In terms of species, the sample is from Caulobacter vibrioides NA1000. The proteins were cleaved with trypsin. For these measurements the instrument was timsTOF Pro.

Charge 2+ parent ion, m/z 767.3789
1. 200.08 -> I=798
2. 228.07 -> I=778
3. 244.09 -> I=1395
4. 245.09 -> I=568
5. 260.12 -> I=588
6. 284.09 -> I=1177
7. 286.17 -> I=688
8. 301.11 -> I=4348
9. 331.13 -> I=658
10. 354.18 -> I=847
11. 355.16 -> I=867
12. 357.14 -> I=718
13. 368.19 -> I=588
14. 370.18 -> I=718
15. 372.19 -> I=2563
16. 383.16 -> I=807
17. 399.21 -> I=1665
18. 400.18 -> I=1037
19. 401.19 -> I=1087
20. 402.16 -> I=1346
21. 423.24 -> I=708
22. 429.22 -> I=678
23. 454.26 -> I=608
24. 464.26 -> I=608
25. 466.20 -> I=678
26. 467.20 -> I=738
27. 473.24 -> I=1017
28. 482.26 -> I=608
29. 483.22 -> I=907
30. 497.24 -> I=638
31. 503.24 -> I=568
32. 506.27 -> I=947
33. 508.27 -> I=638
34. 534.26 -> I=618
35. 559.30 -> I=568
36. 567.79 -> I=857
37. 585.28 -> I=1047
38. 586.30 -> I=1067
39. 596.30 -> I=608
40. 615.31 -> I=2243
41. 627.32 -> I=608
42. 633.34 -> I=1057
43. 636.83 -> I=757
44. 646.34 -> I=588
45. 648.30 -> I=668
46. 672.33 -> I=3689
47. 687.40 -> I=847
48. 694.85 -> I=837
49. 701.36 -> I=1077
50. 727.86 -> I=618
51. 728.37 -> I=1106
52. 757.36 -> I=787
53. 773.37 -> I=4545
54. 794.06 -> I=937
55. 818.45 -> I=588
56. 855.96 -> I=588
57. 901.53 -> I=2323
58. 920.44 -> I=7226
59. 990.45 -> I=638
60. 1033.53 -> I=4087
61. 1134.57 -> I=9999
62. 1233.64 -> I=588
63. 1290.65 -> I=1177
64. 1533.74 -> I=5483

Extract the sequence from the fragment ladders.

The precursor appears at m/z 767.3789 with charge 2+; its neutral mass is 1532.743 Da.

The y ladder begins at 19.018 (water plus a proton) and is read from the C-terminus:
y ion 399.21: +380.19 = residues not identified by this step
y ion 585.28: +186.07 = W
y ion 672.33: +87.05 = S
y ion 773.37: +101.04 = T
y ion 920.44: +147.07 = F
y ion 1033.53: +113.09 = L/I
y ion 1134.57: +101.04 = T
y ion 1233.64: +99.07 = V
y ion 1290.65: +57.01 = G
From the last y ion to the intact peptide (MH+): 243.10 = maybe D + Q, or E + N, or G + W; order not shown

b-ion series, N-terminus onward, starting at 1.007 (a proton):
b2 244.09: +243.08 = maybe D + Q, or E + N, or G + W; order not shown
b3 301.11: +57.02 = G
b4 400.18: +99.07 = V

Putting the steps together: [gap 243.08]GVTLFTSW[gap 380.19]. This is not a full sequence. Any L could be I.

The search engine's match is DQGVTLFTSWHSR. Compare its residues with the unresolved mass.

Gap 243.08 -> DQ (243.086)
Gap 380.19 -> HSR (380.192)
Calculated mass 1532.737 Da; observed 1532.743 Da.

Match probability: 99%
Fragment annotation: y9 at 1134.57 | y7 at 920.44 | precursor at 1533.74 | y6 at 773.37 | b3 at 301.11 | y8 at 1033.53 | y5 at 672.33 | y3 at 399.21 | b2 at 244.09 | b3-NH3 at 284.09 | y11 at 1290.65 | y12-NH3++ at 701.36 | y4 at 585.28 | b4 at 400.18 | b5-H2O at 483.22 | y9++ at 567.79 | b4-NH3 at 383.16 | y11-H2O++ at 636.83 | b6-H2O at 596.30 | y10 at 1233.64